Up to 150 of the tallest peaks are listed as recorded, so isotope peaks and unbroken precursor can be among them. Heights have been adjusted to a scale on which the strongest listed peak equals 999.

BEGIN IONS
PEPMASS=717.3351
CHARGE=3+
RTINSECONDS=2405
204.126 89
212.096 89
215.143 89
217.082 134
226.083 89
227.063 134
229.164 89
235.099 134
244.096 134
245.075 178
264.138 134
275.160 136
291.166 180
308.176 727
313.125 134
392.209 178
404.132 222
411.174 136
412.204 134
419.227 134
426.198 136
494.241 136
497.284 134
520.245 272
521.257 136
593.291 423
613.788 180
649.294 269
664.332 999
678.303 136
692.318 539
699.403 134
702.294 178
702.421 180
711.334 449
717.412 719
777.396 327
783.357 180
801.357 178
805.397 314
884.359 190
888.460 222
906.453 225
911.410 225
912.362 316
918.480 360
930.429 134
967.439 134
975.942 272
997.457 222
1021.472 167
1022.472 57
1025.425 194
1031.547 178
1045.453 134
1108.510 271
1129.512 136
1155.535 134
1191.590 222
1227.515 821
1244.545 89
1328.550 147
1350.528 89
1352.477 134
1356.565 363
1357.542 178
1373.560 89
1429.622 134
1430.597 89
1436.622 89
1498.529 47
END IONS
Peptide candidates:
- QAEAERDELSDELASNTSGK [high, 99%]
Molecular formula: C85H140N26O39
Calculated mass: 2148.9771 Da
Explained intensity: 42%
Backbone bonds with an ion: 10 of 19
Neutral mass: 2148.983 Da
Residues whose order the peaks leave open: Q1-A2, A4-L9, S15-N16, S18-K20
Fragment annotation:
* 291.17 = y3
* 392.21 = y4
* 593.29 = y6
* 664.33 = y7
* 777.40 = y8
* 906.45 = y9
* 1021.47 = y10
* 1108.51 = y11
* 911.41 = y17^2
* 975.94 = y18^2
* 1129.51 = b10
* 1244.55 = b11
* 1373.56 = b12
* 930.43 = b17^2
* 888.46 = y9-H2O
* 967.44 = y18-NH3^2
* 912.36 = b8-NH3
* 1227.52 = b11-NH3
* 1356.57 = b12-NH3
* 711.33 = parent-H2O^3
* 217.08 = internal DE-CO
* 245.08 = internal DE
* 1022.47 = y10 M+1

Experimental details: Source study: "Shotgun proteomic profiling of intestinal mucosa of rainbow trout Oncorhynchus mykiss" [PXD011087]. This one is from Oncorhynchus mykiss. Sample conditions: material: posterior intestinal mucosa; treatment: Yersinia ruckeri biotype 1 (CSF007-82) bath exposure; time: 3 days post exposure; extract: FASP tryptic digest. The enzyme used for digestion was trypsin. Instrument of acquisition: TripleTOF 5600.